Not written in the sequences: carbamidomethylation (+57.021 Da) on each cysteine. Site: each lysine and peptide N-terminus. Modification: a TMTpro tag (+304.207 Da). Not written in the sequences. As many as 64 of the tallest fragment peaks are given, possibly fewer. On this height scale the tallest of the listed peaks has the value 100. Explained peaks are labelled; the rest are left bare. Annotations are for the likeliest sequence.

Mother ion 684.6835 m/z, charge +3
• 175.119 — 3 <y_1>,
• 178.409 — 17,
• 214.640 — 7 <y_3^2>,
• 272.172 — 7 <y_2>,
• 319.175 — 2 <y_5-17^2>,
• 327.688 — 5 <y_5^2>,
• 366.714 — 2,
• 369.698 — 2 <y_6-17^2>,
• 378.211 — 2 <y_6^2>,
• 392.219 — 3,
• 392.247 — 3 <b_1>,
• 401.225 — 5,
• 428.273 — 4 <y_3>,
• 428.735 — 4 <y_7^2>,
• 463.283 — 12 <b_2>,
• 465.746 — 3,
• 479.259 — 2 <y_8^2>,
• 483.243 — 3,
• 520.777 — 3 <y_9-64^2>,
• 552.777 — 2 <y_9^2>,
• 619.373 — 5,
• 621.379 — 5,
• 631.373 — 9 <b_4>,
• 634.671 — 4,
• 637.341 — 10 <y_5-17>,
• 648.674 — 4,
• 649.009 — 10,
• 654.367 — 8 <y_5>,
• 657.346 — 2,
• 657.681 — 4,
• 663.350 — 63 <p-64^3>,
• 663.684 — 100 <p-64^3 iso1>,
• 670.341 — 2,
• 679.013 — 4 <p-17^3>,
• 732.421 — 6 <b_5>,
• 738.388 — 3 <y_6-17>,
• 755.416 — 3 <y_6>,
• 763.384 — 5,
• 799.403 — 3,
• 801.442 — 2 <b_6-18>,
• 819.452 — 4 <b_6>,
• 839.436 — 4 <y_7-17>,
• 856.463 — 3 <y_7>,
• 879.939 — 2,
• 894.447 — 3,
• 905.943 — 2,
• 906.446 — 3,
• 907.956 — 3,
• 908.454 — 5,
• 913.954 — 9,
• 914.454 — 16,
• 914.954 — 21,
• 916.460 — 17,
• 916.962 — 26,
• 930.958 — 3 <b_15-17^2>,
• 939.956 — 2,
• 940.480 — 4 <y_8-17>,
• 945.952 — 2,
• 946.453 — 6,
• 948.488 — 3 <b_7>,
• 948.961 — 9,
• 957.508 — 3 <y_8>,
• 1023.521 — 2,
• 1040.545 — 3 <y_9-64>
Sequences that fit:
1. SAPATSEM(+15.99)TTTPERPR | firm
Molecular formula: C78[13C]7H143N23[15N]2O31S | Calculated monoisotopic mass: 2051.0278 Da | Precursor error: +0.4 ppm | Backbone bonds with an ion: 13 of 15 | Protein: Multifunctional protein CAD (CAD, P27708) | Residues: 1823-1838 | Measured neutral mass: 2051.029 Da | Cleavage: one end was not made by the enzyme | Residues the ladder does not order: P3-A4, P12-E13

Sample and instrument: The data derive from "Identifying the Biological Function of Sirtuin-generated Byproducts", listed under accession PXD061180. The sample was prepared from Homo sapiens. Conditions of this sample: strain: HCT116; material: cell lysate; extract: soluble fraction after 48-58 °C heat gradient; multiplexed treatments: water control, O-acetyl-ADP-ribose, ADP-ribose, nicotinamide, NAD, AMP (1 mM each). The protease here was trypsin. Run on Orbitrap Fusion Lumos, fragmented with HCD.